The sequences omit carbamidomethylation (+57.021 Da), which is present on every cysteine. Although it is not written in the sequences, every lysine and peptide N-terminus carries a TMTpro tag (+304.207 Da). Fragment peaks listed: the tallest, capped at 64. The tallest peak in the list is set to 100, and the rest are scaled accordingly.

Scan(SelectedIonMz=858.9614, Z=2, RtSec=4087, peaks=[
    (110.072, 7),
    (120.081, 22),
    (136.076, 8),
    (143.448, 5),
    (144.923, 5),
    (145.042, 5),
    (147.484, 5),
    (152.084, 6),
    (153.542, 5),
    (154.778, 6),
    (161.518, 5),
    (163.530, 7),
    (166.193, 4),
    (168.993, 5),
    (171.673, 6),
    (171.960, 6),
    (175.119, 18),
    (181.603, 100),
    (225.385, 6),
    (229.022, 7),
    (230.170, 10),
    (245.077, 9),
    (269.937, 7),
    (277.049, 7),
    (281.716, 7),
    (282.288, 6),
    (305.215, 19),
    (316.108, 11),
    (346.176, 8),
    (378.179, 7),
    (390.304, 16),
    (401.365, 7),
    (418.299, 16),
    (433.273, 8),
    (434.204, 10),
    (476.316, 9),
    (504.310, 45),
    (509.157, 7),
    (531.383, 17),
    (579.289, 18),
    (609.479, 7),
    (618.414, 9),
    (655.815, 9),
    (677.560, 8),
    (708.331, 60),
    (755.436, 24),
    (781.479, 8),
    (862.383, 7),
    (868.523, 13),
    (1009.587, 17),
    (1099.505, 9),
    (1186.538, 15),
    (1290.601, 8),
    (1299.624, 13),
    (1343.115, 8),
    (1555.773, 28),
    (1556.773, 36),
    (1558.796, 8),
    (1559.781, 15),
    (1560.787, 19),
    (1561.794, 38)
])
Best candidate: IISYIDEQFER
Conf.: confident
Modified residues: only the fixed ones
Theoretical neutral mass: 1715.9055 Da
Intensity explained: 33%
Cleavages seen: 7 of 10
Protein match: Septin-2 (Septin2, P42208)
Location: 118-128
Species: Mus musculus
Precursor neutral mass: 1715.908 Da
Peptide ends: one end was not made by the enzyme
Fragment annotation:
m/z 120.081: immonium F
m/z 136.076: immonium Y
m/z 175.119: y_1
m/z 305.215: cleaved tag
m/z 390.304: a_1
m/z 418.299: b_1
m/z 434.204: y_3-17
m/z 531.383: b_2
m/z 579.289: y_4
m/z 618.414: b_3
m/z 708.331: y_5
m/z 781.479: b_4
m/z 1009.587: b_6
m/z 1099.505: y_8
m/z 1186.538: y_9
m/z 1299.624: y_10

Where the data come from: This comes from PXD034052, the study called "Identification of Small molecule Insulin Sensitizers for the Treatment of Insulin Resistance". Sampled organism(s): Mus musculus. Experimental condition: multiplex: pooled TMTpro-16plex channels of mixed experimental conditions. Digested with trypsin. Run on Orbitrap Eclipse, fragmented with HCD.